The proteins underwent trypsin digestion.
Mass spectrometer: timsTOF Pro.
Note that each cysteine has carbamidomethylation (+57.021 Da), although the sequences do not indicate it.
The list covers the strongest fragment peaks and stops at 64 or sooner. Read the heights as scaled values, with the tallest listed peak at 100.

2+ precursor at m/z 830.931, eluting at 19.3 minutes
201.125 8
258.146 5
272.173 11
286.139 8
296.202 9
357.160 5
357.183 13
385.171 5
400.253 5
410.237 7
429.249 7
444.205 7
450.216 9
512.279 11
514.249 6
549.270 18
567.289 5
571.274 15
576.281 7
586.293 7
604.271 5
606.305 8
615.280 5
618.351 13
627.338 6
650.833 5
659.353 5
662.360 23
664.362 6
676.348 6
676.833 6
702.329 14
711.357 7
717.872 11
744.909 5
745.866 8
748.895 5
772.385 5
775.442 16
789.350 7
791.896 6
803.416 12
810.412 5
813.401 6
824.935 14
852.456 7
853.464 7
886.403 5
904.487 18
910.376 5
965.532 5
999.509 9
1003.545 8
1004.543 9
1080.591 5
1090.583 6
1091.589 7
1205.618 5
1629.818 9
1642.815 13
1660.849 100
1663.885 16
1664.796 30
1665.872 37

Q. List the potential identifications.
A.
1. GIGEVN(deam)SVEIIYNPR 0.99

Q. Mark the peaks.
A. y2 272.17, int GEV 286.14, b4 357.18, y4 549.27, b6 571.27, y5 662.36, y13++ 745.87, y6 775.44, b9 886.40, y7 904.49, b10 999.51, y8 1003.55, y8 isotope 1004.54, y9 1090.58, y9 isotope 1091.59, y10 1205.62, precursor 1660.85

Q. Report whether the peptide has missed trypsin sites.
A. None present.

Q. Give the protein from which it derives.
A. RNP-1 like RNA-binding protein (Amuc_0967, B2UQR4), residues 121 to 135.

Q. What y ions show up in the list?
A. y2, y4, y5, y6, y7, y8, y9, y10 and y13.

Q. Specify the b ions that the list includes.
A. b4, b6, b9 and b10.